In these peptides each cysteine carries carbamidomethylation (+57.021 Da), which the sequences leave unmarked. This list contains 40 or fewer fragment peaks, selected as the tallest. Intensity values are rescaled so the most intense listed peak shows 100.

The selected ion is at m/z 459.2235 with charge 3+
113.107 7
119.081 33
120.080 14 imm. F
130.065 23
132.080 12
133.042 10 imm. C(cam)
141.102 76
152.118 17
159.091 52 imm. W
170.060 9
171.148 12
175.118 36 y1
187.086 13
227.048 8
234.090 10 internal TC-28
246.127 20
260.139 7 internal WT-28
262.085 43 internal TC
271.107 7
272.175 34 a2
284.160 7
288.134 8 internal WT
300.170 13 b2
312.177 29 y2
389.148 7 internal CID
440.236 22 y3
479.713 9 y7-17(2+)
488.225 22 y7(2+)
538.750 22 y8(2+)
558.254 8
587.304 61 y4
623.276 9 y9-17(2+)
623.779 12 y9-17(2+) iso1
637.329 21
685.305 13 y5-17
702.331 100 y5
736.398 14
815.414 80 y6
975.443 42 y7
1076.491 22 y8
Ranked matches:
1. IWTCIDFQHR (0.98)
Elemental formula: C62H90N18O16S
Calculated monoisotopic mass: 1374.6503 Da
Precursor mass error: -1.2 ppm
Share of listed intensity explained: 70%
Bonds covered: 8 of 9
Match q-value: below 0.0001
Protein: Elongation factor P (efp, A0A2A6EID5)
Location: 19-28
Taxon: Prevotella intermedia
Observed mass: 1374.649 Da
Order not shown by the fragments: I1-W2

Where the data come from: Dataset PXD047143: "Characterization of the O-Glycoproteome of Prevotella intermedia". The sample under study is from Prevotella intermedia ATCC 25611 = DSM 20706. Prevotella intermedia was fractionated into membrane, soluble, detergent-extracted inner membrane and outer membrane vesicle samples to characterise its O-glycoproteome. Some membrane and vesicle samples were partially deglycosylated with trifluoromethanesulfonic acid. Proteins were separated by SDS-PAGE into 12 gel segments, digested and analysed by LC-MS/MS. Sample conditions: strain: ATCC 25611. The proteins underwent trypsin digestion. Spectra were acquired on Orbitrap Fusion Lumos.